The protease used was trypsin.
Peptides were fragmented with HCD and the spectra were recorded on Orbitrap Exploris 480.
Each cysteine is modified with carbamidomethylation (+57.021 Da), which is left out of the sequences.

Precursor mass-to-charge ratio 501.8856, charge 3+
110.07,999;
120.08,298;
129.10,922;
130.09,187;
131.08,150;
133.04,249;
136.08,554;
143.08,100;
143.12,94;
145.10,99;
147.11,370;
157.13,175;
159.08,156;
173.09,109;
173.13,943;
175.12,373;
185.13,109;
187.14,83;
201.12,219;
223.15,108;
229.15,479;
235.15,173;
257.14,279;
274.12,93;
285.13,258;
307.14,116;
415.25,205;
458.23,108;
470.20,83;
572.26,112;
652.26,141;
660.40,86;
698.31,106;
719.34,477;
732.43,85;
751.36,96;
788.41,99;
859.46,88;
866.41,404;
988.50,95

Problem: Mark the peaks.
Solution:
  147.11 y1 +K
  307.14 y2 +C
  470.20 y3 +Y
  698.31 y5 +LD
  652.26 y10 2+
  201.12 b2 +SL
  129.10 y1-H2O
  130.09 y1-NH3
  173.13 a2
  133.04 imm C(cam)
  136.08 imm Y

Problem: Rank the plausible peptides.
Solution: SLCDDSKLDYCK (99%)